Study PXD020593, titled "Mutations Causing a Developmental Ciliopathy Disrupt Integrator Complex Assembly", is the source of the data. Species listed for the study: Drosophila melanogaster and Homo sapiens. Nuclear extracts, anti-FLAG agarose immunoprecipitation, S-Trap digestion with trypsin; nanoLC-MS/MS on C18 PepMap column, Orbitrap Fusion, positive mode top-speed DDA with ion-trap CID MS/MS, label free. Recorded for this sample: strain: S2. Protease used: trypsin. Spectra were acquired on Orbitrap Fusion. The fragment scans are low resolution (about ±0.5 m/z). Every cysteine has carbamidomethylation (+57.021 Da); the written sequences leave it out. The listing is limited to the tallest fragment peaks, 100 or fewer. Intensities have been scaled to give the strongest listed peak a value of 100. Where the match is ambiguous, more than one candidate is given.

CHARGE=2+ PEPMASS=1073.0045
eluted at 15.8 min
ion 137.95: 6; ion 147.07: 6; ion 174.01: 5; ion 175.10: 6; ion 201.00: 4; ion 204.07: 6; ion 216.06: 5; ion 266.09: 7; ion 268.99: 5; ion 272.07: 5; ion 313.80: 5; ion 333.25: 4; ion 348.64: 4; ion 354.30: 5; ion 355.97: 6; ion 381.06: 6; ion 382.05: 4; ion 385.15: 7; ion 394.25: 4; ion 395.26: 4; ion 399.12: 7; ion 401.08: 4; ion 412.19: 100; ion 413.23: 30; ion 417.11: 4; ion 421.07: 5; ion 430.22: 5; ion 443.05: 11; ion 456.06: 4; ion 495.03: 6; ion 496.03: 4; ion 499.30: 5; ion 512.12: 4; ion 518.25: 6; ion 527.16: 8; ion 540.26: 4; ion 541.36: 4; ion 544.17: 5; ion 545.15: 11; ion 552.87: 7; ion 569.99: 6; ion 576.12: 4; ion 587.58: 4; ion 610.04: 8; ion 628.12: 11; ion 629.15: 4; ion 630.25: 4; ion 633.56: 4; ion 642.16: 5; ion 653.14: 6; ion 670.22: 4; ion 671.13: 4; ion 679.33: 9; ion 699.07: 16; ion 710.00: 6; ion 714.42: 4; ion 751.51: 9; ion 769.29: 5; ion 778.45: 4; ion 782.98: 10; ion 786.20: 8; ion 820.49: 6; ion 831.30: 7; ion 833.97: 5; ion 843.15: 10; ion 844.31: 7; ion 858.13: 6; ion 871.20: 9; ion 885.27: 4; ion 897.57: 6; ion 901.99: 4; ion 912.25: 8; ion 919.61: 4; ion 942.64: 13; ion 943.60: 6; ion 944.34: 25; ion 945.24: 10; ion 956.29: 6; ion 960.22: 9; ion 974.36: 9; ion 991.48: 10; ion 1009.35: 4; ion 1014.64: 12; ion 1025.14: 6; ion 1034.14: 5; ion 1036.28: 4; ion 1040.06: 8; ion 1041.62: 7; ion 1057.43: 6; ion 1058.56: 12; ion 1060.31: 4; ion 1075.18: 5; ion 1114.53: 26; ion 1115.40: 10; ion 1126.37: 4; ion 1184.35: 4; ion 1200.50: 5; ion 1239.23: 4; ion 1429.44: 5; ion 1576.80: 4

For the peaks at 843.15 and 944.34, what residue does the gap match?
A residue mass of 101.05, that of threonine (T), matches the observed gap of 101.19.

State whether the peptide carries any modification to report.
The answer is no.

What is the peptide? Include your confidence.
SGAGGSGATAGDAAGLTGGSTEPPAK (firm)

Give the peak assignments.
- 147.07: y(1)
- 201.00: y(2)-NH3
- 216.06: b(3)
- 399.12: b(6)-H2O
- 412.19: y(4)
- 413.23: y(4) iso1
- 417.11: b(6)
- 456.06: b(7)-H2O
- 527.16: b(8)-H2O
- 545.15: b(8)
- 628.12: b(9)-H2O
- 629.15: b(9)-H2O iso1
- 642.16: y(6)
- 699.07: b(10)-H2O
- 769.29: y(8)-NH3
- 786.20: y(8)
- 843.15: y(9)
- 871.20: b(12)-H2O
- 944.34: y(10)
- 945.24: y(10) iso1
- 960.22: b(13)
- 1057.43: y(11)
- 1114.53: y(12)
- 1115.40: y(12) iso1

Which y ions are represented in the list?
y1, y4, y6, y8, y9, y10, y11 and y12.

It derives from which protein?
Zinc finger protein ush (ush, Q9VPQ6, Drosophila melanogaster), residues 246 to 271 (shared; other genes: 1).

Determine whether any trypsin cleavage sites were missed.
No site was missed.